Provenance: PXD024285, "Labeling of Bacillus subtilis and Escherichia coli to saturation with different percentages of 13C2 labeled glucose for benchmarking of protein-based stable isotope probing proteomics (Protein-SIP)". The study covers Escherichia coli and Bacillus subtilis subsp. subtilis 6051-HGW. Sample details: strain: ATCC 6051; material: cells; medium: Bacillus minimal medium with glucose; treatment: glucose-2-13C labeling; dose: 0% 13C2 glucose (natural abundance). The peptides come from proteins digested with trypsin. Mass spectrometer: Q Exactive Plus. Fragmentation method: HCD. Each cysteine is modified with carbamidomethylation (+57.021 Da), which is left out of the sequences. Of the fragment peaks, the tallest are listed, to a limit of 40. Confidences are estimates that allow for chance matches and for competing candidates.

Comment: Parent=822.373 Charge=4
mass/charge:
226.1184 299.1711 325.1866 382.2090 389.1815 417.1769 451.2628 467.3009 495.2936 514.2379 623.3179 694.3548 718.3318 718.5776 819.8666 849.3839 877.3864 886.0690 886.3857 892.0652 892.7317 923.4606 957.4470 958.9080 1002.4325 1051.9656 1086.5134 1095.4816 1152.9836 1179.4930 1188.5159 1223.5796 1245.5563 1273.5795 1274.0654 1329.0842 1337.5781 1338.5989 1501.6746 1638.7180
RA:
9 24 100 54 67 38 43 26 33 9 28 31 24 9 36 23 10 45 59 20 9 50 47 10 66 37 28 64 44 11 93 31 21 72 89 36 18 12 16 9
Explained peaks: a3 (226.12); int. QGI (299.17); int. PVQ (325.19); int. PVQG (382.21); a4 (389.18); b4 (417.18); y3 (451.26); int. PVQGI (495.29); b5 (514.24); y5 (623.32); y6 (694.35); y13^2 (819.87); y22^3 (849.38); y14^2 (877.39); y23^3 (892.07); y8 (923.46); y25^3 (957.45); y15^2 (958.91); y16^2 (1002.43); y17^2 (1051.97); y9 (1086.51); y18^2 (1095.48); y19^2 (1152.98); y20-H2O^2 (1179.49); y20^2 (1188.52); y10 (1223.58); y22^2 (1273.58); y23-NH3^2 (1329.08); y23^2 (1337.58); y11 (1338.60); y12 (1501.67); y13 (1638.72)
What it could be:
* (-17.03)-QAAYPVQGIADSVSYDHYDHYTQAGDLYR, probability 99%
Modified residues: cyclisation to pyroglutamate on the N-terminus; Molecular formula: C147H204N38O49; Calculated mass: 3285.4639 Da; Share of listed intensity explained: 81%; Bonds covered: 20 of 28; Species: Bacillus subtilis; Precursor neutral mass: 3285.463 Da; Residues whose order the peaks leave open: Q1-Y4, G8-I9, T22-Q23, G25-D26, L27-R29